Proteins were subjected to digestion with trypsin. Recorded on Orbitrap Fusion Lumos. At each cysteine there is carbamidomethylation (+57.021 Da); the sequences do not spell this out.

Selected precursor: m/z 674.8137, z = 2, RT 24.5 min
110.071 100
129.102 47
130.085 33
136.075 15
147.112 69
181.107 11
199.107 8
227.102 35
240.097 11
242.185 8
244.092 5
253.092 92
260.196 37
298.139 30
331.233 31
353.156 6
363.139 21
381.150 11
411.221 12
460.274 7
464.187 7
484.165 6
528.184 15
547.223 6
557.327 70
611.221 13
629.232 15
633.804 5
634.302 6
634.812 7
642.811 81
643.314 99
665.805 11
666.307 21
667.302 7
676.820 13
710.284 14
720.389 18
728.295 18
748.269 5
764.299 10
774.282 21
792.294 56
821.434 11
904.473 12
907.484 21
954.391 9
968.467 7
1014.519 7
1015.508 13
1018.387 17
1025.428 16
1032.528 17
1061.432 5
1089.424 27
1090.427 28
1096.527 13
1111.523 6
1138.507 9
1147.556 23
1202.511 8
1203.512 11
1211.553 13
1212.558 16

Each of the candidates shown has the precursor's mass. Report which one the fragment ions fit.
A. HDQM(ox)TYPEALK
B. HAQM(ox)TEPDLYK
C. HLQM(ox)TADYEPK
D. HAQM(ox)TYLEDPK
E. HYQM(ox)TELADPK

A - HDQM(ox)TYPEALK.

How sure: 99%
Annotated peaks: 147.112 y1, 260.196 y2, 331.233 y3, 460.274 y4, 557.327 y5, 720.389 y6, 821.434 y7, 411.221 y7²⁺, 968.467 y8, 1096.527 y9, 1211.553 y10, 253.092 b2, 381.150 b3, 528.184 b4, 629.232 b5, 792.294 b6, 1018.387 b8, 1089.424 b9, 1202.511 b10, 129.102 y1-H2O, 130.085 y1-NH3, 242.185 y2-H2O, 904.473 y8-CH4SO, 1032.528 y9-CH4SO, 1147.556 y10-CH4SO, 363.139 b3-H2O, 464.187 b4-CH4SO, 611.221 b5-H2O, 728.295 b6-CH4SO, 774.282 b6-H2O, 954.391 b8-CH4SO, 1025.428 b9-CH4SO, 1138.507 b10-CH4SO, 353.156 a3, 764.299 a6, 1061.432 a9, 642.811 precursor-CH4SO²⁺, 665.805 precursor-H2O²⁺, 199.107 int. PE-CO, 227.102 int. PE, 244.092 int. DQ, 298.139 int. PEA, 110.071 imm(H), 136.075 imm(Y), 643.314 precursor-CH4SO²⁺ isotope, 1090.427 b9 isotope, 1203.512 b10 isotope, 1212.558 y10 isotope